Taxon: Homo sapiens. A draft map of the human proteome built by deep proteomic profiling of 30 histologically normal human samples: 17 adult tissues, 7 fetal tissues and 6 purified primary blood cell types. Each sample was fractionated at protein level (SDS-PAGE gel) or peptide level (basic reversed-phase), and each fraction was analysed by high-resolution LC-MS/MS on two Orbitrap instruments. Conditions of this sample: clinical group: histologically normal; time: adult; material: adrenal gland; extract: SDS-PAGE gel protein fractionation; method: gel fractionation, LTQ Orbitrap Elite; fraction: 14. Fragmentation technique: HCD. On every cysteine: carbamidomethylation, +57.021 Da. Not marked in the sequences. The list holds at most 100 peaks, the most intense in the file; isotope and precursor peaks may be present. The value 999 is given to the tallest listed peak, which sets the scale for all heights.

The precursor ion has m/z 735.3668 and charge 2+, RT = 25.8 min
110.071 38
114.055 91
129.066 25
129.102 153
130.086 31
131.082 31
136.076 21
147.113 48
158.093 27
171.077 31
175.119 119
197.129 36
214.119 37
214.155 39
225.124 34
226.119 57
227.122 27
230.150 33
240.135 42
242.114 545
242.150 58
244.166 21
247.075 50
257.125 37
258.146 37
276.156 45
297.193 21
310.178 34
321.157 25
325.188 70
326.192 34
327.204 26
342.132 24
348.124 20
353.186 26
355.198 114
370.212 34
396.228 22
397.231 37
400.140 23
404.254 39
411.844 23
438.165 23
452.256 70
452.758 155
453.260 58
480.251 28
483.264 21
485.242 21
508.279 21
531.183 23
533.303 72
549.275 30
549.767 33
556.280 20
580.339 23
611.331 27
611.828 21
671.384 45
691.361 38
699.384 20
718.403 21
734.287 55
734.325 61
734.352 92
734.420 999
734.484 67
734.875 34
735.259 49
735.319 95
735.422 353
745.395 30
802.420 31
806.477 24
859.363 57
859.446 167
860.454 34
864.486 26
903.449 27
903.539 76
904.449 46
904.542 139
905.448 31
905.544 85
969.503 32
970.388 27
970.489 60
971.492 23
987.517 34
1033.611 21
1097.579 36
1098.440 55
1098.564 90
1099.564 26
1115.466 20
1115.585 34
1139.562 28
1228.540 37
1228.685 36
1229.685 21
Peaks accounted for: b1 (114.055) | y1-H2O (129.102) | y1-NH3 (130.086) | y1 (147.113) | a2 (214.119) | b2 (242.114) | y2-H2O (258.146) | y2 (276.156) | a3 (327.204) | int PDE (342.132) | b3 (355.198) | int QIQ (370.212) | y3 (404.254) | b4 (483.264) | y9-H2O 2+ (485.242)
Candidates, best first:
#1 [+42.0106]-AQIQQGGPDEKEK, almost certain
Theoretical neutral mass: 1468.7158 Da; Backbone bonds with an ion: 7 of 12; Protein: Cotranscriptional regulator ARB2A (ARB2A, Q8WUF8); Residues: 18-30